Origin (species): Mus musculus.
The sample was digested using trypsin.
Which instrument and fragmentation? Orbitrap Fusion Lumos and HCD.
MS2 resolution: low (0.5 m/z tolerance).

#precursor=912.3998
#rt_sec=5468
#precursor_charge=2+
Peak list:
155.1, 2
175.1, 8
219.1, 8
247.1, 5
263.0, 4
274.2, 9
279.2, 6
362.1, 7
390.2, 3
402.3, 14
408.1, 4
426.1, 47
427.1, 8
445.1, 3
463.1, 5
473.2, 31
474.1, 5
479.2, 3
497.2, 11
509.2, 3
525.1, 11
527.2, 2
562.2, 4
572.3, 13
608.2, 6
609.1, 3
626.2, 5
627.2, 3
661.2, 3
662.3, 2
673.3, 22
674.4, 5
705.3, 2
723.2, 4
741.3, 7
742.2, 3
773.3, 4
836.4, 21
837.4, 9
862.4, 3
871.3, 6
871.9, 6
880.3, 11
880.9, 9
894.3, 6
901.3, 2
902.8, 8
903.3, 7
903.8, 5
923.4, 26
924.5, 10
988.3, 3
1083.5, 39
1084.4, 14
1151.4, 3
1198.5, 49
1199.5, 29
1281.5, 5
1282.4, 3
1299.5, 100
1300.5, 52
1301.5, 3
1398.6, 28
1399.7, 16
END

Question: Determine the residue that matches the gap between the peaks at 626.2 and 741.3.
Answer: The distance between the peaks is 115.1, which fits the residue mass of aspartate (D), 115.0.

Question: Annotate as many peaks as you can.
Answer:
y1	175.1
y2	274.2
y3	402.3
y4	473.2
y5	572.3
y6	673.3
y7	836.4
y8	923.4
y9	1083.5
y10	1198.5
y11	1299.5
y12	1398.6
y13^2	773.3
b2	279.2
b3	426.1
b4	525.1
b5	626.2
b6	741.3
b7	901.3
b8	988.3
b9	1151.4
y11-18	1281.5
b3-18	408.1
b5-18	608.2
b6-18	723.2
a4	497.2
precursor-18^2	903.3
b3 isotope	427.1
y4 isotope	474.1
b5-18 isotope	609.1
y6 isotope	674.4
b6 isotope	742.2
y7 isotope	837.4
y8 isotope	924.5
y9 isotope	1084.4
y10 isotope	1199.5
y11 isotope	1300.5
y12 isotope	1399.7

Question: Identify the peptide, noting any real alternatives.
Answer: YDM(ox)VTDC(cam)SYTVAQVR [confident, 99%]

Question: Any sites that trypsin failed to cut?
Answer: None present.

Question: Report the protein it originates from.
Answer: Olfactomedin-like protein 3 (Olfml3, Q8BK62), residues 129 to 143.

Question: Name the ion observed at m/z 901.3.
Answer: m/z 901.3, ion b7, the first 7 residues (YDMVTDC), charge 1+.

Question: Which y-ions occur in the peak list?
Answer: y1, y2, y3, y4, y5, y6, y7, y8, y9, y10, y11, y12 and y13.